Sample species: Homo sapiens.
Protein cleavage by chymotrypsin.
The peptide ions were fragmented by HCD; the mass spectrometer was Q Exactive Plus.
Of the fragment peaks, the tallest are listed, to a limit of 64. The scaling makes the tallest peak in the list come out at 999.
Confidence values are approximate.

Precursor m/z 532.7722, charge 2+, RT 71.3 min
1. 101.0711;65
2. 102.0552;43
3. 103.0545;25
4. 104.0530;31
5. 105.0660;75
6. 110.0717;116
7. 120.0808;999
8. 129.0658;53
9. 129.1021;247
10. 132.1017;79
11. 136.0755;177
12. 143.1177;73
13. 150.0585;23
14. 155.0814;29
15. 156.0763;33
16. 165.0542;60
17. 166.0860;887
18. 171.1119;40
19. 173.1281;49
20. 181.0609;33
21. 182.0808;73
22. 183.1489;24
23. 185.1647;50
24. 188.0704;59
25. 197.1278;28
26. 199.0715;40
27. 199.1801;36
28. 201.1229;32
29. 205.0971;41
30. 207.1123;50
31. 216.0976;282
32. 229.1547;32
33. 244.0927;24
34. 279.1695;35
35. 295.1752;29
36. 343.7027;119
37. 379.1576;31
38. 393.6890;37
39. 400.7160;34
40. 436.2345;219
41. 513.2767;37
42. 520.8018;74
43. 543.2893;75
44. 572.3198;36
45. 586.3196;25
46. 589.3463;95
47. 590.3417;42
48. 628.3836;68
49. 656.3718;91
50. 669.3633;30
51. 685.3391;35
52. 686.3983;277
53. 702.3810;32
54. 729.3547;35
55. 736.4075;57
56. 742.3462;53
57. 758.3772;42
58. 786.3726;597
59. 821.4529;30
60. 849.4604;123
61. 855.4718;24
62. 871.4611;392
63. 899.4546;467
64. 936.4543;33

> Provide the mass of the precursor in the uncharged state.
Result 1063.530 Da; calc: (m/z − 1.00728) × 2.

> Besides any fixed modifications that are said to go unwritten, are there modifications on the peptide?
The answer is no.

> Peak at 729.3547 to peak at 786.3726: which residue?
The gap comes to 57.0179. The residue that fits is glycine (G), residue mass 57.0215.

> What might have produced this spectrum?
* AGDLRDTGIF, 0.99

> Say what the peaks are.
- a2, 101.0711
- imm F, 120.0808
- b2, 129.0658
- GI-CO internal, 143.1177
- y1, 166.0860
- GI internal, 171.1119
- a3, 216.0976
- b3, 244.0927
- y2, 279.1695
- b8(2+), 393.6890
- b5, 513.2767
- b7, 729.3547
- a8, 758.3772
- b8, 786.3726
- y7, 821.4529
- a9, 871.4611
- b9, 899.4546

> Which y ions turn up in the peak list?
y1, y2 and y7.